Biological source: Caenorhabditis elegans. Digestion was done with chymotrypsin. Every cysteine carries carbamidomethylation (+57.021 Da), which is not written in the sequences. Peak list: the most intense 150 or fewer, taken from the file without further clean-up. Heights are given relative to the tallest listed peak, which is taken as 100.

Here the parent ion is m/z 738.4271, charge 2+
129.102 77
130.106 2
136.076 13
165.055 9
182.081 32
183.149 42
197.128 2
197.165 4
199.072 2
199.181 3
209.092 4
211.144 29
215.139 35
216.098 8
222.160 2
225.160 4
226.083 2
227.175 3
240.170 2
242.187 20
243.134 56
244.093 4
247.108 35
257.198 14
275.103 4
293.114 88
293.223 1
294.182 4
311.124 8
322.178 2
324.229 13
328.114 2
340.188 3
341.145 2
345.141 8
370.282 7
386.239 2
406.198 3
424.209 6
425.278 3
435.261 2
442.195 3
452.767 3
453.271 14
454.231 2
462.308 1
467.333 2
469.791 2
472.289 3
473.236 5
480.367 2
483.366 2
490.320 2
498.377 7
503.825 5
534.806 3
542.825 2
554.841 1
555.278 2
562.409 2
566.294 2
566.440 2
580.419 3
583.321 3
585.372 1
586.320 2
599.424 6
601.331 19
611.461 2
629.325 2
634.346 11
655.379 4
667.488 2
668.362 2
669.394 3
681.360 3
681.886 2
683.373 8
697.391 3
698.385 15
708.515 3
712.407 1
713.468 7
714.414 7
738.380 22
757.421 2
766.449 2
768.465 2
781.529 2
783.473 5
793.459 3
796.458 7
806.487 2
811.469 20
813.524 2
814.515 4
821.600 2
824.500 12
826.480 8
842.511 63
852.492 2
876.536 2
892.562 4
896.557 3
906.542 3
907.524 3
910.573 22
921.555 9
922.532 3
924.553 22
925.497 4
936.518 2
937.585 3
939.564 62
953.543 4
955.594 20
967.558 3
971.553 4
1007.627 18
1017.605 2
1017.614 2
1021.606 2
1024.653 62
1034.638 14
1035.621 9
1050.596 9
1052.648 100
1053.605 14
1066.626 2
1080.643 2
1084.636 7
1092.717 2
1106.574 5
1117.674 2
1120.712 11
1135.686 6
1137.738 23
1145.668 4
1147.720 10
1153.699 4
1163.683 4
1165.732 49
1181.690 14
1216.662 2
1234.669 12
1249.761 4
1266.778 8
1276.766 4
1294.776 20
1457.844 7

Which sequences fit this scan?
LKKKTNEPILEY (high, 98%)

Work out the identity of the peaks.
mz,ion
136.076,imm. Y
182.081,y1
183.149,int. PI-CO
199.181,int. IL-CO
211.144,int. PI
215.139,int. LE-CO
216.098,int. TN
225.160,b2-NH3
226.083,int. NE-H2O
227.175,int. IL
242.187,b2
243.134,int. LE
244.093,int. NE
257.198,int. KK
293.114,y2-H2O
311.124,y2
322.178,int. EPI-H2O
324.229,int. PIL
340.188,int. EPI
341.145,int. NEP
345.141,int. TNE
370.282,b3
406.198,y3-H2O
424.209,y3
442.195,int. TNEP
453.271,int. EPIL
454.231,int. NEPI
472.289,int. KKTN
473.236,int. KTNE
480.367,b4-H2O
498.377,b4
599.424,b5
634.346,y5
681.886,y11^2
713.468,b6
814.515,a7
824.500,b7-H2O
842.511,b7
921.555,b8-H2O
922.532,b8-NH3
939.564,b8
1024.653,a9
1034.638,b9-H2O
1035.621,b9-NH3
1052.648,b9
1106.574,y9
1137.738,a10
1147.720,b10-H2O
1165.732,b10
1216.662,y10-H2O
1234.669,y10
1266.778,a11
1276.766,b11-H2O
1294.776,b11